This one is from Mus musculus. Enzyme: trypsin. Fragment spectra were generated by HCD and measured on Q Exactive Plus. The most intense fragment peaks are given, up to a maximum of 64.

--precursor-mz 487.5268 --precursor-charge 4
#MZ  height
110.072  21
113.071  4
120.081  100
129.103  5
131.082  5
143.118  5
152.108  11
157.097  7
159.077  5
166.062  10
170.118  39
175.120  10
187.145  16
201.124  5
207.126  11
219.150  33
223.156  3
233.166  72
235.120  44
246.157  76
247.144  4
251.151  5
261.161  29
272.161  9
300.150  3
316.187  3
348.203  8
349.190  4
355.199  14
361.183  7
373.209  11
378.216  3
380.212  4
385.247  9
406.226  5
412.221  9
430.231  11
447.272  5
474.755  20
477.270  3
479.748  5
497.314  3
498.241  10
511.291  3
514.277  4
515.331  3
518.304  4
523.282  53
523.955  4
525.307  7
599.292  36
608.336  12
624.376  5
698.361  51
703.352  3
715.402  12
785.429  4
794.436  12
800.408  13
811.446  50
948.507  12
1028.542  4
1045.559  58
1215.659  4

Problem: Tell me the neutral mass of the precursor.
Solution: Using (m/z − 1.00728) × 4, the mass is 1946.078 Da.

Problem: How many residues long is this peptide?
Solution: It has 17 residues.

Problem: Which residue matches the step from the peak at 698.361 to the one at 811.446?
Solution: It works out to 113.085, which fits leucine or isoleucine (L/I) (residue mass 113.084).

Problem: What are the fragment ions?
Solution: imm. H at 110.072 | imm. F at 120.081 | int(VG-CO) at 129.103 | int(GT-CO) at 131.082 | int(VG) at 157.097 | int(GT) at 159.077 | y1 at 175.120 | int(VT) at 201.124 | int(PH-CO) at 207.126 | int(FV-CO) at 219.150 | int(HL-CO) at 223.156 | a2 at 233.166 | int(PH) at 235.120 | y2 at 246.157 | int(FV) at 247.144 | int(HL) at 251.151 | b2 at 261.161 | int(K(+86.04)G) at 272.161 | y5++ at 300.150 | int(TK(+86.04)) at 316.187 | int(IPH) at 348.203 | y9+++ at 349.190 | int(GTK(+86.04)-H2O) at 355.199 | y3 at 361.183 | int(GTK(+86.04)) at 373.209 | int(K(+86.04)GI) at 385.247 | y7++ at 406.226 | int(GTK(+86.04)G) at 430.231 | int(PHLV) at 447.272 | y8++ at 474.755 | y12+++ at 477.270 | y4 at 498.241 | y9-H2O++ at 514.277 | b5 at 518.304 | y9++ at 523.282 | y5 at 599.292 | y11++ at 608.336 | y6 at 698.361 | y12++ at 715.402 | y14++ at 794.436 | y7 at 811.446 | y8 at 948.507 | y9 at 1045.559 | y11 at 1215.659

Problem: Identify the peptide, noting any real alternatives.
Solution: IFVGTK(+86.04)GIPHLVTHDAR (fairly high, 90%)

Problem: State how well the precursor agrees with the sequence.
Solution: Referenced to the computed m/z of 487.5257, the error is +2.2 ppm.

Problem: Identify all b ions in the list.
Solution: b2 and b5.